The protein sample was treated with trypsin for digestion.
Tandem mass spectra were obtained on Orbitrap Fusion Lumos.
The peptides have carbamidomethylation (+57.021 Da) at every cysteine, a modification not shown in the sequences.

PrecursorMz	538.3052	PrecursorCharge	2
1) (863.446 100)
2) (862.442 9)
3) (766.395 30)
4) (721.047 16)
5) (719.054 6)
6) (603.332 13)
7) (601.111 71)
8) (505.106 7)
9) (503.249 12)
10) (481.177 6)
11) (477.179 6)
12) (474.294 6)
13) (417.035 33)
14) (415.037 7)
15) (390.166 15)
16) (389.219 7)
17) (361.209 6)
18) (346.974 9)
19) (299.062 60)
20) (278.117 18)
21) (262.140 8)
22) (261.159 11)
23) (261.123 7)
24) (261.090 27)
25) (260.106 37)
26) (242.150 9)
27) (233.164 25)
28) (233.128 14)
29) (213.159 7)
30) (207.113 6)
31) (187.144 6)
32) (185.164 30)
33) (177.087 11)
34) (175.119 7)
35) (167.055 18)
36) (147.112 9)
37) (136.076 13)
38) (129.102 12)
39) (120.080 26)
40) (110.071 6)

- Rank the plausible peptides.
  LVPYELVDK, secure

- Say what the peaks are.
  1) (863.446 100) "y7"
2) (862.442 9) "?"
3) (766.395 30) "y6"
4) (721.047 16) "?"
5) (719.054 6) "?"
6) (603.332 13) "y5"
7) (601.111 71) "?"
8) (505.106 7) "?"
9) (503.249 12) "PYEL internal"
10) (481.177 6) "?"
11) (477.179 6) "?"
12) (474.294 6) "y4"
13) (417.035 33) "?"
14) (415.037 7) "?"
15) (390.166 15) "PYE internal"
16) (389.219 7) "?"
17) (361.209 6) "y3"
18) (346.974 9) "?"
19) (299.062 60) "?"
20) (278.117 18) "?"
21) (262.140 8) "y2"
22) (261.159 11) "?"
23) (261.123 7) "?"
24) (261.090 27) "?"
25) (260.106 37) "?"
26) (242.150 9) "?"
27) (233.164 25) "?"
28) (233.128 14) "?"
29) (213.159 7) "b2"
30) (207.113 6) "?"
31) (187.144 6) "?"
32) (185.164 30) "a2"
33) (177.087 11) "?"
34) (175.119 7) "?"
35) (167.055 18) "?"
36) (147.112 9) "y1"
37) (136.076 13) "immonium Y"
38) (129.102 12) "y1-H2O"
39) (120.080 26) "?"
40) (110.071 6) "?"